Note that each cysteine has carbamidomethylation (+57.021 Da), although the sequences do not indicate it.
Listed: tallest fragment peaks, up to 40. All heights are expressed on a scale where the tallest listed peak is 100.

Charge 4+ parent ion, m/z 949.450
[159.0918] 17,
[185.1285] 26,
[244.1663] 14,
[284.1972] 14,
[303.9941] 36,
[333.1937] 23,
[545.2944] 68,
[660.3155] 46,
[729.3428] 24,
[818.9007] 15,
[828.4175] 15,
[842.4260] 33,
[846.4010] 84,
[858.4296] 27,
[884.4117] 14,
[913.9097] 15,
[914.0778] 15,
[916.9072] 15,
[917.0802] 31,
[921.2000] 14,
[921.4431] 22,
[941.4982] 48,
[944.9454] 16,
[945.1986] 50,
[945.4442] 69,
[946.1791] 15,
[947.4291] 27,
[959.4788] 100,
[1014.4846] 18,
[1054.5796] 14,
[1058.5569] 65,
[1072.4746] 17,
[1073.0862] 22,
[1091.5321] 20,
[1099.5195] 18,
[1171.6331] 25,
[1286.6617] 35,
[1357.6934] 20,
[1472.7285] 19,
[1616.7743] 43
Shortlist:
1. DTGNIGQERVDTVNHMADELINSGHSDAATIAEWK	60%
2. another sequence or form	40%
Measured neutral mass: 3793.771 Da
Fragment assignments:
[159.0918] 17 (imm W),
[185.1285] 26 (?),
[244.1663] 14 (?),
[284.1972] 14 (?),
[303.9941] 36 (?),
[333.1937] 23 (y2+),
[545.2944] 68 (?),
[660.3155] 46 (?),
[729.3428] 24 (?),
[818.9007] 15 (b15++),
[828.4175] 15 (?),
[842.4260] 33 (?),
[846.4010] 84 (?),
[858.4296] 27 (?),
[884.4117] 14 (b16++),
[913.9097] 15 (?),
[914.0778] 15 (?),
[916.9072] 15 (?),
[917.0802] 31 (?),
[921.2000] 14 (?),
[921.4431] 22 (y17++),
[941.4982] 48 (?),
[944.9454] 16 (parent-H2O++++),
[945.1986] 50 (parent-NH3++++),
[945.4442] 69 (parent-NH3++++ isotope),
[946.1791] 15 (?),
[947.4291] 27 (?),
[959.4788] 100 (?),
[1014.4846] 18 (y19++),
[1054.5796] 14 (?),
[1058.5569] 65 (?),
[1072.4746] 17 (?),
[1073.0862] 22 (?),
[1091.5321] 20 (y10+),
[1099.5195] 18 (?),
[1171.6331] 25 (?),
[1286.6617] 35 (?),
[1357.6934] 20 (?),
[1472.7285] 19 (?),
[1616.7743] 43 (?)

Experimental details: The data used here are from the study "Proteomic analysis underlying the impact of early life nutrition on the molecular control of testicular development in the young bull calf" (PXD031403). Organism of origin: Bos taurus. The proteins underwent trypsin digestion. Fragmentation was carried out by HCD, with Q Exactive as the instrument.